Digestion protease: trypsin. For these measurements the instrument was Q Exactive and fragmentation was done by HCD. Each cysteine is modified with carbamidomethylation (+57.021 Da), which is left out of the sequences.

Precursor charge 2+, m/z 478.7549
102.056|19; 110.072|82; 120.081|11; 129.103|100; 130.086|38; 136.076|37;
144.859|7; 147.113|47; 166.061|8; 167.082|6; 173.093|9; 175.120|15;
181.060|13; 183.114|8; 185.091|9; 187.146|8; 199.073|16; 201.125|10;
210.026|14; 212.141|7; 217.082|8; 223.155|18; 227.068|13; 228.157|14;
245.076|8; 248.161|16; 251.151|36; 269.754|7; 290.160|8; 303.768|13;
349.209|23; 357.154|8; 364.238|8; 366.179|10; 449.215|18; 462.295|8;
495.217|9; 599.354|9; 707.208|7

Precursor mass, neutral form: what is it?
The value is 955.495 Da, the product of (m/z − 1.00728) and 2.

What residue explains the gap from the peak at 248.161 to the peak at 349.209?
The spacing of 101.048 matches threonine (T), whose residue mass is 101.048.

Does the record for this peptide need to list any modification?
Nope.

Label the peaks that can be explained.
{"147.11": "y1", "248.16": "y2", "349.21": "y3", "462.30": "y4", "599.35": "y5", "245.08": "b2", "495.22": "b4", "129.10": "y1-H2O", "130.09": "y1-NH3", "227.07": "b2-H2O", "102.06": "a1", "217.08": "a2", "364.24": "internal IHI", "366.18": "internal DIH", "110.07": "immonium H"}

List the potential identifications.
#1 EDIHITTK - near certain, 99%